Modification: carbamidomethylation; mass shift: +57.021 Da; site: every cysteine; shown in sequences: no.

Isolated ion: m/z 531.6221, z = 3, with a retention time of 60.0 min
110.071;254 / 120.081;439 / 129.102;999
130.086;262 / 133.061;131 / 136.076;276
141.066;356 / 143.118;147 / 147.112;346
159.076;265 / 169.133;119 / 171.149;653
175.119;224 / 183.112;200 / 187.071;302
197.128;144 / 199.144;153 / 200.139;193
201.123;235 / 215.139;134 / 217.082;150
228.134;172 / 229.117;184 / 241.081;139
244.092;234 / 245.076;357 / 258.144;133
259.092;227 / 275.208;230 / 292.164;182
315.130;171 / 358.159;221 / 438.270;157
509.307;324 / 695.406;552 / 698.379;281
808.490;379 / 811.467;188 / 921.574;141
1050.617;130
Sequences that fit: {"ADQVEEILSVAYKK": "99%"}
Modifications: none
Chemical formula: C71H117N17O24
Error: -0.8 ppm
Share of listed intensity explained: 47%
Protein: Nucleolar RNA helicase 2 (DDX21, Q9NR30)
Species: Homo sapiens
Observed mass: 1591.844 Da
Interpreted peaks:
| m/z | ion |
|---|---|
| 147.112 | y1 |
| 275.208 | y2 |
| 438.270 | y3 |
| 509.307 | y4 |
| 695.406 | y6 |
| 808.490 | y7 |
| 921.574 | y8 |
| 1050.617 | y9 |
| 187.071 | b2 |
| 315.130 | b3 |
| 129.102 | y1-H2O |
| 130.086 | y1-NH3 |
| 159.076 | a2 |
| 258.144 | int. SVA |
| 358.159 | int. VEE |
| 136.076 | immonium Y |

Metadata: In terms of species, the sample is from Homo sapiens. Conditions of this sample: clinical group: rheumatoid arthritis; material: CD4+ T cells; treatment: tocilizumab; time: 4 months; method: LC-MS/MS Q Exactive. Fragmentation: HCD.